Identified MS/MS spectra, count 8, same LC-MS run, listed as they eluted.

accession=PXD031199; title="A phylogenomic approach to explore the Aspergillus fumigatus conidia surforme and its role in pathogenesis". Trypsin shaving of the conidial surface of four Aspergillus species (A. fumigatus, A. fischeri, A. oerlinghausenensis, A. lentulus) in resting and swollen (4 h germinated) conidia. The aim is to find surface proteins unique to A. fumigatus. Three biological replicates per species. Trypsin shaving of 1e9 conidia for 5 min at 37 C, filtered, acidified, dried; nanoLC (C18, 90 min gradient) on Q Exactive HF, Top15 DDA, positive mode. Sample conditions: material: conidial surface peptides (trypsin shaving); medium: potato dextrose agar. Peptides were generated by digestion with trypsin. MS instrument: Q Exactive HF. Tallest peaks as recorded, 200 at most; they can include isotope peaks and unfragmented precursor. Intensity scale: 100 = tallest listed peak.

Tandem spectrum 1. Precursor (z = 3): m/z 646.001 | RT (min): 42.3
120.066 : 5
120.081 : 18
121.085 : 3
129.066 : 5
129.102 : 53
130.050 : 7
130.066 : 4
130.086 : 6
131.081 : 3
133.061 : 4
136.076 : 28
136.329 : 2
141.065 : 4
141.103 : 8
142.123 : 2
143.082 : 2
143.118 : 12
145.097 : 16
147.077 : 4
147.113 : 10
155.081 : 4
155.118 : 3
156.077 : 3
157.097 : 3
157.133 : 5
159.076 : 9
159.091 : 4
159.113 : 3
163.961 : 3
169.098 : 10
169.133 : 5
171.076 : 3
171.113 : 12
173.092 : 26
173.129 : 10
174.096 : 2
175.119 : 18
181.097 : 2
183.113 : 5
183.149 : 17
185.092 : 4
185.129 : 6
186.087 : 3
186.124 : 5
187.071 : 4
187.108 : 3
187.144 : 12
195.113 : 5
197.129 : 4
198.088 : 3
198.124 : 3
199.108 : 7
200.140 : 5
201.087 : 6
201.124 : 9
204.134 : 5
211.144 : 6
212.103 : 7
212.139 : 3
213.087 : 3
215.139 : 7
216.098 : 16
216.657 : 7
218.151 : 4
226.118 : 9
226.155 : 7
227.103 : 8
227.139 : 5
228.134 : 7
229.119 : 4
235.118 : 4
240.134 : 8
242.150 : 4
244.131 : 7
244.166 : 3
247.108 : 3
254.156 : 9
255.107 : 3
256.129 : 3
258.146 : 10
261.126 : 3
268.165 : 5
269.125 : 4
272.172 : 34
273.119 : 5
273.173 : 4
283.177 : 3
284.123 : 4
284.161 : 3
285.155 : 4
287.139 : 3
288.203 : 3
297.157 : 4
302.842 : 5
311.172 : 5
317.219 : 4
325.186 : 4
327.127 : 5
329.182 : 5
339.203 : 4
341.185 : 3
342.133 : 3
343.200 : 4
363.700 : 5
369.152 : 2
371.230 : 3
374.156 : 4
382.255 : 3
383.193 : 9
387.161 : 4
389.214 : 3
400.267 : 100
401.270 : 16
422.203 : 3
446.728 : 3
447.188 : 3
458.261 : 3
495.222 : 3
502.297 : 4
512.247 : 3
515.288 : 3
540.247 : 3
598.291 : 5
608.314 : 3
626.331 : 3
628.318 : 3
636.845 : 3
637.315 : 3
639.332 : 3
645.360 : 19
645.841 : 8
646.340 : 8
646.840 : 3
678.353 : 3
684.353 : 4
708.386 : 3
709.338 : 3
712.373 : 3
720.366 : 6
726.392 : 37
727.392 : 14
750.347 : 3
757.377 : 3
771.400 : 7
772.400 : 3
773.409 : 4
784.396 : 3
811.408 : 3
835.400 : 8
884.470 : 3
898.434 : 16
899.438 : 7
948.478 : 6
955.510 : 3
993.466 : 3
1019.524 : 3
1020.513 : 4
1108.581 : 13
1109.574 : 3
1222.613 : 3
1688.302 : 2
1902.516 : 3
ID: ASLGLNTGNPIGDPNDPRK
Certainty: 0.99
Matched intensity: 34%; Residues the ladder does not order: A1-S2, L3-G4, L5-G8, P10-I11, G12-D13, P14-N15, P17-R18
Fragment assignments: 129.102 y1-H2O, 130.086 y1-NH3, 131.081 a2, 141.065 b2-H2O, 147.113 y1, 159.076 b2, 244.166 a3, 255.107 int. NTG-H2O, 258.146 y4^2, 268.165 int. PIG, 269.125 int. GNP, 273.119 int. NTG, 285.155 int. GLN, 311.172 b4-H2O, 325.186 int. NPI, 327.127 int. DPN, 329.182 b4, 363.700 y6^2, 371.230 int. SLGL, 382.255 y3-H2O, 383.193 int. PIGD, 387.161 int. NTGN, 400.267 y3, 401.270 y3 isotope, 515.288 y4, 708.386 y6-H2O, 726.392 y6, 727.392 y6 isotope, 811.408 b9-NH3, 898.434 y8, 899.438 y8 isotope, 1108.581 y10, 1222.613 y11

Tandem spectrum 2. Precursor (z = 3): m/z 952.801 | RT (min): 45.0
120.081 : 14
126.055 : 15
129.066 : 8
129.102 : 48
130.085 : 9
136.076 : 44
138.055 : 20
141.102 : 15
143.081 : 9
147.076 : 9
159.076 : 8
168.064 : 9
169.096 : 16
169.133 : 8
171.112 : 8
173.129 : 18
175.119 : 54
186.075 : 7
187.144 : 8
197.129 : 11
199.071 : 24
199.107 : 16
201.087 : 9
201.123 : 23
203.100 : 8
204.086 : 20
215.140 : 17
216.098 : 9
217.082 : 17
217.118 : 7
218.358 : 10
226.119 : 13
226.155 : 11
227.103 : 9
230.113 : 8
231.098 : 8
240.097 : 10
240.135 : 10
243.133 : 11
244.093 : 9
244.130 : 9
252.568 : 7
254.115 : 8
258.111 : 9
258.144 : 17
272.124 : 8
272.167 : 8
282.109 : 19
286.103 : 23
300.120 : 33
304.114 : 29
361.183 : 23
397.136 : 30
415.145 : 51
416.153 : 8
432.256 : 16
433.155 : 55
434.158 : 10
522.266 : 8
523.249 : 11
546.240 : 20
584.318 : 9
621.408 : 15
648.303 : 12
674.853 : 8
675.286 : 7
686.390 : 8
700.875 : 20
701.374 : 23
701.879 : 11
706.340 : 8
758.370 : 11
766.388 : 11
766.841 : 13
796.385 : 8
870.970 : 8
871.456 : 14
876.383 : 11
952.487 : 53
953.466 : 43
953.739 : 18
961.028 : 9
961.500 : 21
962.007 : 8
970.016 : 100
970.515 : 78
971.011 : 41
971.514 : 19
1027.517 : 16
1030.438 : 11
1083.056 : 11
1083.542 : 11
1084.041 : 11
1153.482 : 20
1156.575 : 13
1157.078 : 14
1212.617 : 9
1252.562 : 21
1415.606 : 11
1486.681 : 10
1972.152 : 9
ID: (+42.01)-SSTDLEQDPTPKDIAQRELEEKER
Certainty: 0.90
Matched intensity: 41%; Residues the ladder does not order: S1-S2, T3-D4, P9-T10, P11-D13, I14-E21, K22-E23
Fragment assignments: 175.119 y1, 199.071 b2-H2O, 217.082 b2, 286.103 int. STD-H2O, 300.120 b3-H2O, 304.114 int. STD, 415.145 b4-H2O, 432.256 y3, 433.155 b4, 434.158 b4 isotope, 546.240 b5, 675.286 b6, 700.875 y11^2, 701.374 y11^2 isotope, 701.879 y11^2 2nd isotope, 870.970 y14^2, 961.028 y16-H2O^2, 961.500 y16-NH3^2, 962.007 y16-NH3^2 isotope, 970.016 y16^2, 970.515 y16^2 isotope, 971.011 y16^2 2nd isotope, 971.514 y16^2 3rd isotope, 1027.517 y17^2, 1083.056 y18-NH3^2, 1212.617 y20^2

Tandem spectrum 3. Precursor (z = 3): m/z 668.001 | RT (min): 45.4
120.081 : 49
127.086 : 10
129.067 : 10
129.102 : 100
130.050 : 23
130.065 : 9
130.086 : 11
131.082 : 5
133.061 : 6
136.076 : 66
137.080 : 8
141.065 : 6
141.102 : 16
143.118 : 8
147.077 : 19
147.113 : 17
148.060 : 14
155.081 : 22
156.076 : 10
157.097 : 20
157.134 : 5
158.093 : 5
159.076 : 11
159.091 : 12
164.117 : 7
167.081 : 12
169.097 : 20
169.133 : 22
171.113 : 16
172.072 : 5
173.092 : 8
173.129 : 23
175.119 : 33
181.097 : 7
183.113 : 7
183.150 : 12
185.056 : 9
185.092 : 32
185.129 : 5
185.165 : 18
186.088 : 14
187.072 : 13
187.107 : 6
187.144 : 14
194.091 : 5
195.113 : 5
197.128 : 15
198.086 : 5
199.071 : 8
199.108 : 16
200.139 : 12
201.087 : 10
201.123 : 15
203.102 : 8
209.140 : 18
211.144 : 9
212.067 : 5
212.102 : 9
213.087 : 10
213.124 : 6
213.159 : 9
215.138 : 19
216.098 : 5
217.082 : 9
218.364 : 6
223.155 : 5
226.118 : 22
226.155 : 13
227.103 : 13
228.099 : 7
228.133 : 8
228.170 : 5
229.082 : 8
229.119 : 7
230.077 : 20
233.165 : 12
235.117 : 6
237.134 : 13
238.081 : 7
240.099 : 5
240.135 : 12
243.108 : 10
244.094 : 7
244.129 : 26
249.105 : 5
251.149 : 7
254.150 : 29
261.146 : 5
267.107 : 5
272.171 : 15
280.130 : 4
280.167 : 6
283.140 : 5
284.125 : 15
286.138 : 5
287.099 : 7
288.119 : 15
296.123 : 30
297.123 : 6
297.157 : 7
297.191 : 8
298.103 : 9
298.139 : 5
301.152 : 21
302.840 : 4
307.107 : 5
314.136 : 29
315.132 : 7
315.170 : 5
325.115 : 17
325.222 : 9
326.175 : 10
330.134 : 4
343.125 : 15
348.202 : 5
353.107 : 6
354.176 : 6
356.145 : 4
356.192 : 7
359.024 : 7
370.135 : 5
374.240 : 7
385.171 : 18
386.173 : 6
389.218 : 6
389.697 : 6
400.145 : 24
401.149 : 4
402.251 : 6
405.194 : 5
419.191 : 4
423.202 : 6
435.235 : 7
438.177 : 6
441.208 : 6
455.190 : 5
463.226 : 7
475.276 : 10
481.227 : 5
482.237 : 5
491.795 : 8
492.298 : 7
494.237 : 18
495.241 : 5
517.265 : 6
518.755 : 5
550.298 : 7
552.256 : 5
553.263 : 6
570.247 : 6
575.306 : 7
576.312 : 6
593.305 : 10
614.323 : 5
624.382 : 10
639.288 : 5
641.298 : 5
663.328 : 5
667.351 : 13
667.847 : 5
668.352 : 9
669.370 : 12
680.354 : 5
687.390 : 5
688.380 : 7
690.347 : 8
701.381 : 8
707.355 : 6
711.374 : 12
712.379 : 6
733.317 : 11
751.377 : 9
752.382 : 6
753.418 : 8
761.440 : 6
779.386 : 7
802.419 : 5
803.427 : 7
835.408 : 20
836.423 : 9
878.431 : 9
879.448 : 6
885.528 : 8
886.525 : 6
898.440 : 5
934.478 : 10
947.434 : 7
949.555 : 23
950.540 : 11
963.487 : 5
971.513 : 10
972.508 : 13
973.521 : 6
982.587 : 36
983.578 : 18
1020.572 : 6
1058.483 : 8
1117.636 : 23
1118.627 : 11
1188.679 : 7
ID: (+42.01)-ADNGTPSEAPAPVEHLNIK
Certainty: 0.90
Matched intensity: 14%; Residues the ladder does not order: A1-D2, T5-E8, P10-A11, P12-V13, H15-L16, N17-I18
Fragment assignments: 129.102 y1-H2O, 130.086 y1-NH3, 147.113 y1, 201.087 a2, 229.082 b2, 315.132 a3, 325.115 b3-H2O, 343.125 b3, 374.240 y3, 400.145 b4, 401.149 b4 isotope, 475.276 y8^2, 624.382 y5, 753.418 y6, 949.555 y8, 1117.636 y10, 1188.679 y11

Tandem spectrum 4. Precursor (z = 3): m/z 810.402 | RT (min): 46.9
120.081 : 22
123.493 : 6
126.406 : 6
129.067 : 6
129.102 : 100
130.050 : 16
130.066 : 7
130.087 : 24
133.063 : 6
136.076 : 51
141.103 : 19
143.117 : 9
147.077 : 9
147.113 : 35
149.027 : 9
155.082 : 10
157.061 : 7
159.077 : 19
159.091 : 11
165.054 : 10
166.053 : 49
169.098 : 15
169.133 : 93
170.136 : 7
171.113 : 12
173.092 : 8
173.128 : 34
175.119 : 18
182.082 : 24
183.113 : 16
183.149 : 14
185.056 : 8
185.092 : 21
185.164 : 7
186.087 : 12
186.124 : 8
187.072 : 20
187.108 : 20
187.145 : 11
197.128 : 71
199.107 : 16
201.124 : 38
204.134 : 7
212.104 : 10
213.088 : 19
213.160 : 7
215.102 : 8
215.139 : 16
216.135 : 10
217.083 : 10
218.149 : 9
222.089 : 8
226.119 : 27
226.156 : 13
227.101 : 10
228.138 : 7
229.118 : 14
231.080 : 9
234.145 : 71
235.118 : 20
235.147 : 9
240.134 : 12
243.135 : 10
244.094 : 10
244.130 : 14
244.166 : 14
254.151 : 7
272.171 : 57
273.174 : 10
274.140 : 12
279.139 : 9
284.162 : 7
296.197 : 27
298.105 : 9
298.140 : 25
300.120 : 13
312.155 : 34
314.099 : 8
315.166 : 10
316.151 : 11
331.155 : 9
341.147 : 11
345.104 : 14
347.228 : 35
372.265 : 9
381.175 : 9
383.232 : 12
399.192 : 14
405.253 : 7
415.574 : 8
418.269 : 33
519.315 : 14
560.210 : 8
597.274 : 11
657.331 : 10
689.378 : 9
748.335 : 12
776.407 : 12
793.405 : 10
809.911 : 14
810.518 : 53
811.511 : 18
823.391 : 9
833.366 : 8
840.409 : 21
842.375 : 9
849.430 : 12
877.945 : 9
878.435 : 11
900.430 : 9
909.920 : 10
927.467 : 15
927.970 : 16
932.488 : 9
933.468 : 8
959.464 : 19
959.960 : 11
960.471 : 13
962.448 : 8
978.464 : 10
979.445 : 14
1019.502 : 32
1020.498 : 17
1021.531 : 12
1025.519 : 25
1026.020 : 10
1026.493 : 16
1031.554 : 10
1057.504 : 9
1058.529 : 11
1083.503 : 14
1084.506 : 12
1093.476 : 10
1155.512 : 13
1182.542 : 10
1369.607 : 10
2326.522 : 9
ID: ISDPVVSYRETVGGESSM(+15.99)TALSK
Certainty: 0.99
Matched intensity: 35%; Residues the ladder does not order: I1-S2, P4-V5, S7-V12, G13-E15, S16-M18
Fragment assignments: 129.102 y1-H2O, 130.087 y1-NH3, 136.076 imm. Y, 147.113 y1, 173.128 a2, 183.113 b2-H2O, 201.124 b2, 216.135 y2-H2O, 234.145 y2, 235.147 y2 isotope, 244.094 int. GGE, 296.197 int. PVV, 298.140 b3-H2O, 300.120 int. SDP, 312.155 int. DPV, 315.166 int. TVGG, 316.151 b3, 347.228 y3, 383.232 int. PVVS, 418.269 y4, 519.315 y5, 823.391 y8-NH3, 840.409 y8, 909.920 y17^2, 927.467 y18-CH4SO^2, 927.970 y18-CH4SO^2 isotope, 959.464 y18^2, 959.960 y18^2 isotope, 1019.502 y11-CH4SO, 1020.498 y11-CH4SO isotope, 1083.503 y11, 1084.506 y11 isotope

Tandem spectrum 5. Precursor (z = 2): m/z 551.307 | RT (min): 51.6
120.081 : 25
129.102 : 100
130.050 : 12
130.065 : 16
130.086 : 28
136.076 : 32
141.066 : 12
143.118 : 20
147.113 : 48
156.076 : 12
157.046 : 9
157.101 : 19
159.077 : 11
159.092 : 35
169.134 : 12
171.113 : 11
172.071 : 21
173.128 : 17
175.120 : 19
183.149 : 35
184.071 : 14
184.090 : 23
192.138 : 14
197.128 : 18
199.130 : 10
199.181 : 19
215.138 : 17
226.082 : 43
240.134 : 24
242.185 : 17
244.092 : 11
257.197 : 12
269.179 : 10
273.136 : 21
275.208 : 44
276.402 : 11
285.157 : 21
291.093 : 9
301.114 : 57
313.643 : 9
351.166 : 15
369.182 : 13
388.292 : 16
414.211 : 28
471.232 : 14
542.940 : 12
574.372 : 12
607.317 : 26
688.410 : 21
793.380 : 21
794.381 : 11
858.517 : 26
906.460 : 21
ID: (+42.01)-SNGLNWLKK
Certainty: 0.99
Matched intensity: 47%; Residues the ladder does not order: none
Fragment assignments: 129.102 y1-H2O, 130.050 b1, 130.086 y1-NH3, 147.113 y1, 159.092 imm. W, 226.082 b2-H2O, 244.092 b2, 257.197 y2-H2O, 275.208 y2, 285.157 int. NGL, 301.114 b3, 388.292 y3, 414.211 int. LNW, 471.232 int. GLNW, 574.372 y4, 688.410 y5, 858.517 y7

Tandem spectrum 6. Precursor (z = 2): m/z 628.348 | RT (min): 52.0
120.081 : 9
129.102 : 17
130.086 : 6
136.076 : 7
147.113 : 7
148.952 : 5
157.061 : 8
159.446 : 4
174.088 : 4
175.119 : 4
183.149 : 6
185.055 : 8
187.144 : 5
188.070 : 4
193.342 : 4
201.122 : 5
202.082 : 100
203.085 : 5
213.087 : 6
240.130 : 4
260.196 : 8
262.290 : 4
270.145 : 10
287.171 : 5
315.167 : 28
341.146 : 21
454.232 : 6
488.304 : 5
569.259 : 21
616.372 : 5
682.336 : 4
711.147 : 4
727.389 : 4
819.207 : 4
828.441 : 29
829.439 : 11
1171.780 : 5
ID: SNIIPDQLDLK
Certainty: 0.99
Matched intensity: 76%; Residues the ladder does not order: S1-N2, P5-D6, L8-D9
Fragment assignments: 129.102 y1-H2O, 130.086 y1-NH3, 147.113 y1, 174.088 a2, 185.055 b2-NH3, 202.082 b2, 203.085 b2 isotope, 213.087 int. PD, 260.196 y2, 287.171 a3, 315.167 b3, 341.146 int. PDQ, 454.232 int. IPDQ, 488.304 y4, 569.259 int. PDQLD, 616.372 y5, 682.336 int. PDQLDL, 828.441 y7, 829.439 y7 isotope

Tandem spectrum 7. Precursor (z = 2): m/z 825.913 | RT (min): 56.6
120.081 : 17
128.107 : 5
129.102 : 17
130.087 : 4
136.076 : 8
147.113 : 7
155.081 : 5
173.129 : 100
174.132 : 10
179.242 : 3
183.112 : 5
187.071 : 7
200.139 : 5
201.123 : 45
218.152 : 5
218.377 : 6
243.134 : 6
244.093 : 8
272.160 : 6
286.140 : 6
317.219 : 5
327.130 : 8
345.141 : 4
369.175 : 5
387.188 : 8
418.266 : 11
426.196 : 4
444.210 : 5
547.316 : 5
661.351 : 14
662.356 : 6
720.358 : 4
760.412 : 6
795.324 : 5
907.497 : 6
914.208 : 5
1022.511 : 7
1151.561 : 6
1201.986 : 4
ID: TVADLEDFVNETVAK
Certainty: 0.99
Matched intensity: 88%; Residues the ladder does not order: T1-V2
Fragment assignments: 120.081 imm. F, 129.102 y1-H2O, 130.087 y1-NH3, 147.113 y1, 173.129 a2, 174.132 a2 isotope, 183.112 b2-H2O, 187.071 int. AD, 200.139 y2-H2O, 201.123 b2, 218.152 y2, 243.134 int. LE, 244.093 int. NE, 272.160 b3, 286.140 int. VAD, 317.219 y3, 327.130 int. NET-H2O, 345.141 int. NET, 369.175 b4-H2O, 387.188 b4, 418.266 y4, 444.210 int. VNET, 547.316 y5, 661.351 y6, 662.356 y6 isotope, 760.412 y7, 907.497 y8, 1022.511 y9, 1151.561 y10

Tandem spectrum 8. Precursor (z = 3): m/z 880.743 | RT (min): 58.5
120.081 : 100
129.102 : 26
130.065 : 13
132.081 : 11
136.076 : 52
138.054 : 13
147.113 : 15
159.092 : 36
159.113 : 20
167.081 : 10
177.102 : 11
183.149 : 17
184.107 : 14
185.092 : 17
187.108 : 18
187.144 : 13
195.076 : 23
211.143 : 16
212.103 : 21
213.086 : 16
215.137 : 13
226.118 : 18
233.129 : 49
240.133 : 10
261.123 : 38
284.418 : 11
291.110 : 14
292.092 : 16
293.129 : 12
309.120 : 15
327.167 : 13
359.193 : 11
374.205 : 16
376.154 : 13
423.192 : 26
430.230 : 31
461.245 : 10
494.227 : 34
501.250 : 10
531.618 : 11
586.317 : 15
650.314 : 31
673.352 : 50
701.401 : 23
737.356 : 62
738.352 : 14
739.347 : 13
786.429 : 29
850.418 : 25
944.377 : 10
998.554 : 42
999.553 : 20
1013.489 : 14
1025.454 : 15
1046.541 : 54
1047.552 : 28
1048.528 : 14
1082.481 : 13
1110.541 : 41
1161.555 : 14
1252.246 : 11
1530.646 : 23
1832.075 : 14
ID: NPNGGRNWEGFSVDPYLSGVAM(+15.99)EK
Certainty: 0.90
Matched intensity: 65%; Residues the ladder does not order: N1-P2, N3-E9, F11-D14, G19-V20, M22-E23
Fragment assignments: 120.081 imm. F, 129.102 y1-H2O, 130.065 y2-NH3^2, 136.076 imm. Y, 147.113 y1, 159.092 imm. W, 159.113 int. SV-CO, 184.107 a2, 185.092 int. DP-CO, 187.108 int. SV, 195.076 b2-NH3, 212.103 b2, 213.086 int. DP, 233.129 int. PY-CO, 261.123 int. PY, 309.120 b3-NH3, 359.193 y3-CH4SO, 374.205 int. PYL, 423.192 y3, 430.230 y4-CH4SO, 494.227 y4, 586.317 y6-CH4SO, 650.314 y6, 673.352 y7-CH4SO, 737.356 y7, 786.429 y8-CH4SO, 850.418 y8, 1013.489 y9, 1025.454 b9, 1082.481 b10, 1110.541 y10, 1530.646 b14